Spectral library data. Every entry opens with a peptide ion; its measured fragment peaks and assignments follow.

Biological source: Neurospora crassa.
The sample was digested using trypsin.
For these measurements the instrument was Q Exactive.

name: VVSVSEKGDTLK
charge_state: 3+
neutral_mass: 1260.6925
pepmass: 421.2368
moz: [101.071, 102.055, 104.053, 110.072, 112.087, 115.087, 116.071, 120.081, 129.066, 129.103, 130.087, 136.076, 147.113, 155.082, 157.098, 157.134, 158.092, 159.093, 159.113, 166.062, 169.098, 171.150, 175.119, 183.076, 185.092, 185.129, 187.108, 189.088, 197.129, 199.144, 200.103, 209.105, 215.139, 226.119, 240.135, 251.151, 252.133, 267.109, 288.203, 312.677, 320.134, 321.191, 359.242, 361.245, 380.196, 416.262, 438.250, 439.234, 460.253, 470.249, 496.301, 503.294, 515.281, 527.295, 532.283, 533.297, 544.323, 609.385, 641.374, 661.386, 738.424, 743.360, 877.468, 878.457]
h: [14, 9, 6, 100, 9, 12, 9, 25, 8, 99, 33, 40, 36, 9, 19, 17, 13, 9, 51, 7, 6, 44, 64, 8, 8, 6, 11, 6, 7, 8, 9, 16, 7, 9, 8, 10, 9, 9, 9, 7, 9, 26, 10, 8, 7, 20, 9, 9, 6, 7, 19, 7, 6, 8, 6, 8, 31, 16, 31, 11, 21, 7, 22, 8]
assignment: [null, "immonium E", null, null, null, null, null, null, null, "y1-18", "y1-17", null, "y1", null, null, null, null, null, null, null, null, "a2", null, null, null, null, null, null, null, "b2", null, null, null, null, null, null, null, null, null, null, null, null, null, "y3", null, null, null, "y8^2", null, null, null, null, "y5-18", null, "y10^2", "y5", null, null, null, "y6", null, null, "y8", null]
P(correct): 0.99

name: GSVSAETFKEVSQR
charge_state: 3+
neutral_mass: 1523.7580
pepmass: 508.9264
moz: [101.071, 102.056, 110.072, 117.066, 120.081, 127.051, 129.103, 130.087, 131.082, 141.103, 143.082, 145.061, 147.113, 159.077, 159.113, 169.097, 175.119, 186.124, 187.108, 195.113, 198.124, 200.140, 201.087, 213.087, 215.138, 221.129, 226.119, 228.135, 231.096, 231.116, 240.134, 245.077, 246.181, 276.169, 288.118, 297.192, 302.135, 339.204, 371.155, 373.713, 389.169, 390.212, 410.240, 427.266, 489.279, 497.769, 500.762, 550.320, 553.284, 589.352, 595.355, 597.322, 597.811, 600.308, 618.321, 632.318, 641.325, 659.372, 704.383, 746.416, 803.442, 893.485, 994.534, 1123.558]
h: [4, 12, 9, 13, 14, 3, 100, 15, 21, 9, 3, 14, 20, 28, 22, 14, 23, 4, 10, 4, 3, 4, 10, 9, 3, 11, 20, 11, 6, 3, 7, 4, 4, 9, 10, 9, 4, 4, 10, 12, 3, 15, 3, 14, 32, 11, 4, 3, 8, 5, 8, 3, 5, 4, 57, 10, 35, 4, 10, 41, 10, 36, 24, 9]
assignment: ["immonium Q", "immonium E", null, "a2", "immonium F", "b2-18", null, null, "internal SA-28", null, null, "b2", null, "internal SA", "internal SV-28", "internal SV-18", "y1", null, "internal SV", null, null, null, "internal AE", "internal ET-18", null, null, "b3-18", null, "internal ET", null, null, null, null, "internal FK", "internal SAE", null, "internal AET", null, null, "y6^2", "internal SAET", "y3", null, null, "y4", "y8^2", null, null, "y9-18^2", null, null, null, "y10^2", "y5-18", "y5", "y11-18^2", "y11^2", null, null, "y6", null, "y7", "y8", null]
P(correct): 0.99

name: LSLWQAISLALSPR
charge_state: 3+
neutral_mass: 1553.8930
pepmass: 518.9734
moz: [110.072, 120.081, 129.066, 129.103, 130.065, 130.086, 136.076, 143.118, 147.114, 149.045, 149.133, 157.134, 159.092, 167.056, 168.175, 169.134, 173.129, 175.119, 177.102, 183.113, 184.074, 185.165, 186.124, 201.124, 204.135, 213.159, 225.099, 230.451, 251.150, 254.149, 255.145, 272.172, 281.050, 281.257, 284.122, 293.211, 299.062, 300.172, 309.253, 310.129, 342.180, 344.976, 359.027, 359.203, 373.306, 377.234, 404.228, 404.363, 410.242, 415.038, 454.274, 472.289, 480.224, 543.325, 568.288, 614.347, 656.408, 700.390, 727.434, 743.443, 823.494, 872.413, 959.440, 970.159]
h: [31, 59, 6, 82, 9, 8, 27, 6, 8, 13, 14, 6, 36, 26, 43, 13, 37, 27, 7, 6, 30, 22, 13, 36, 10, 6, 8, 6, 9, 7, 29, 14, 7, 42, 7, 11, 100, 12, 11, 6, 8, 27, 7, 28, 6, 9, 27, 7, 6, 9, 7, 50, 8, 81, 7, 13, 25, 6, 12, 67, 10, 7, 10, 6]
assignment: [null, null, null, null, null, null, null, null, null, null, null, null, "immonium W", null, null, null, "a2", "y1", null, "b2-18", null, null, null, "b2", null, null, null, null, null, null, "y2-17", "y2", null, null, null, null, null, null, null, null, "y3-17", null, null, "y3", null, null, null, null, null, null, "y4-18", "y4", null, "y5", null, null, "y6", null, null, "y7", null, null, null, null]
P(correct): 0.99

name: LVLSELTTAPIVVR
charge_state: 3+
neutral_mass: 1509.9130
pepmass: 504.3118
moz: [101.072, 102.055, 104.053, 110.072, 120.081, 129.103, 130.066, 130.087, 136.076, 145.098, 147.113, 157.134, 158.093, 159.092, 167.082, 173.129, 175.119, 183.114, 183.150, 184.074, 185.092, 185.129, 185.165, 197.129, 199.144, 199.181, 200.140, 201.124, 211.144, 213.160, 215.140, 217.082, 217.137, 221.129, 228.135, 233.165, 242.151, 249.124, 257.163, 258.183, 274.188, 292.201, 310.213, 312.154, 330.165, 356.227, 373.257, 395.192, 411.228, 413.204, 443.252, 486.341, 517.766, 524.309, 542.314, 566.366, 574.306, 583.394, 631.324, 654.433, 745.417, 755.475, 820.501, 856.525]
h: [7, 8, 6, 12, 61, 21, 4, 10, 17, 5, 11, 14, 6, 5, 4, 5, 44, 12, 25, 9, 5, 6, 58, 5, 4, 8, 11, 9, 19, 34, 10, 10, 7, 29, 4, 6, 4, 6, 7, 8, 8, 34, 12, 14, 12, 4, 29, 5, 5, 5, 6, 19, 6, 5, 6, 6, 4, 100, 8, 15, 4, 17, 9, 12]
assignment: [null, "immonium E", null, null, null, null, null, null, null, null, null, null, "y1-17", null, null, "internal LS-28", "y1", "internal LS-18", "internal PI-28", null, null, null, "a2", "internal LT-18", "internal VV", null, null, "internal LS", "internal PI", "b2", "internal LT", "internal SE", null, null, null, null, null, null, "y2-17", null, "y2", "y5^2", "internal PIV", "internal LSE-18", "internal LSE", "y3-17", "y3", null, null, null, "internal LSEL", "y4", null, "b5-18", "b5", "y5-17", null, "y5", null, "y6", null, "y7", null, "y8"]
P(correct): 0.99

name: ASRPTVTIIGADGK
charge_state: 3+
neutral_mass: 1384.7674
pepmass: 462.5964
moz: [101.071, 110.071, 112.088, 115.087, 119.750, 120.081, 122.306, 129.066, 129.103, 130.086, 136.076, 140.020, 143.118, 145.061, 147.113, 158.092, 159.092, 169.134, 170.060, 171.113, 173.128, 175.119, 185.197, 186.124, 187.109, 187.144, 199.109, 199.180, 204.135, 215.139, 242.151, 267.109, 283.142, 292.679, 301.152, 315.178, 319.160, 348.193, 357.176, 374.189, 390.198, 409.222, 429.208, 445.219, 447.221, 485.287, 495.266, 513.279, 560.302, 584.354, 612.349, 669.369, 685.398, 695.383, 713.393, 737.361, 798.482, 826.478, 826.607, 926.648, 1021.860]
h: [7, 8, 4, 4, 4, 7, 4, 6, 63, 17, 8, 3, 5, 5, 21, 4, 6, 5, 9, 16, 4, 47, 4, 20, 4, 30, 7, 7, 100, 8, 6, 4, 5, 5, 7, 27, 39, 7, 8, 4, 7, 5, 6, 15, 100, 5, 7, 30, 68, 26, 26, 27, 23, 63, 49, 6, 50, 30, 5, 4, 5]
assignment: ["internal GA-28", null, "immonium R-17", null, null, null, null, "internal GA", "y1-18", "y1-17", null, null, "internal IG-28", null, "y1", "b3^2", null, null, null, "internal IG", null, null, null, "y2-18", "y2-17", "internal TI-28", "internal PT", null, "y2", "internal TI", "internal IGA", null, null, null, "y3-18", "b3", "y3", "b7-18^2", "internal IGAD", null, "y4", null, "y5-18", null, "y5", "a5", "b5-18", "b5", "y6", "a6", "b6", null, "a7", "b7-18", "b7", null, "a8", "b8", null, null, null]
P(correct): 0.99

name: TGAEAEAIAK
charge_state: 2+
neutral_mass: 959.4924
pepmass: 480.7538
moz: [101.071, 102.055, 104.054, 110.072, 120.081, 129.066, 129.102, 130.087, 131.082, 136.076, 145.061, 147.113, 159.077, 173.093, 175.119, 178.302, 183.078, 185.093, 201.087, 201.925, 212.103, 218.150, 230.114, 258.106, 272.124, 312.119, 330.129, 331.235, 341.149, 358.032, 383.156, 401.167, 402.272, 440.177, 472.205, 529.221, 531.320, 551.628, 602.352, 713.383, 731.393, 802.435, 859.447]
h: [8, 16, 6, 34, 6, 19, 28, 7, 38, 4, 5, 22, 100, 7, 7, 4, 4, 9, 35, 3, 5, 42, 23, 4, 38, 6, 4, 18, 4, 4, 8, 15, 19, 4, 9, 6, 8, 4, 38, 7, 29, 9, 17]
assignment: ["internal GA-28", "immonium E", null, null, null, "internal GA", "y1-18", "y1-17", "a2", null, null, "y1", "b2", "internal AE-28", null, null, "internal AE-18", null, "internal AE", null, "b3-18", "y2", "b3", null, "internal AEA", "internal EAE-18", "internal EAE", "y3", "b4-18", null, null, "internal AEAE", "y4", null, null, null, "y5", null, "y6", "y7-18", "y7", "y8", "y9"]
P(correct): 0.99